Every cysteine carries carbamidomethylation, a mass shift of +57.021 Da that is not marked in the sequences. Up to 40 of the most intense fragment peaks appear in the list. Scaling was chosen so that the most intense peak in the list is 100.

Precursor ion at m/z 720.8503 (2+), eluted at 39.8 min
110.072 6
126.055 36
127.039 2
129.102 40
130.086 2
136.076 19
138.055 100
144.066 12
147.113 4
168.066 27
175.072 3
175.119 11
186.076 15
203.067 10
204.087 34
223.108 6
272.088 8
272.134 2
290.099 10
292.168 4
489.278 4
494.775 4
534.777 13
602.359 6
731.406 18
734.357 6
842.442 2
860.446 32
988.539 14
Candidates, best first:
1. SDSYKEELTVNR (0.99)
Mods: none | Elemental formula: C60H97N17O24 | Theoretical neutral mass: 1439.6892 Da | Mass error: -2.2 ppm | Matched intensity: 32% | Bonds covered: 8 of 11 | Observed mass: 1439.686 Da
What each peak is: 860.446 = y7, 136.076 = imm. Y, 731.406 = y6, 988.539 = y8, 175.119 = y1, 290.099 = b3, 203.067 = b2, 272.088 = b3-H2O, 602.359 = y5, 489.278 = y4, 494.775 = y8²⁺, 175.072 = a2, 842.442 = y7-H2O, 272.134 = y2-NH3

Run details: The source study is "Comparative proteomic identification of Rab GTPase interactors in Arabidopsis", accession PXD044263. Species: Arabidopsis thaliana. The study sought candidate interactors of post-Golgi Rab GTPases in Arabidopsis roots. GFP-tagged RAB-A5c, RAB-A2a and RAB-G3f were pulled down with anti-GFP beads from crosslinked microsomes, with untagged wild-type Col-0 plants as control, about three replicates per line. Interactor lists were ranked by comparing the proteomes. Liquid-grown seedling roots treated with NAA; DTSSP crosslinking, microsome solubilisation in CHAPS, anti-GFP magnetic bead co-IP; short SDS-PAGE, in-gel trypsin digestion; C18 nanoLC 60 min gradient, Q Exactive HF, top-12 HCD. Sample details: strain: Col-0; material: roots; treatment: naphthyl acetic acid; dose: 5 µM; time: 3 days after treatment (17 days growth); medium: 0.3x Murashige and Skoog, 1% sucrose, liquid; extract: anti-GFP co-immunoprecipitation of crosslinked microsomes. Digest: trypsin.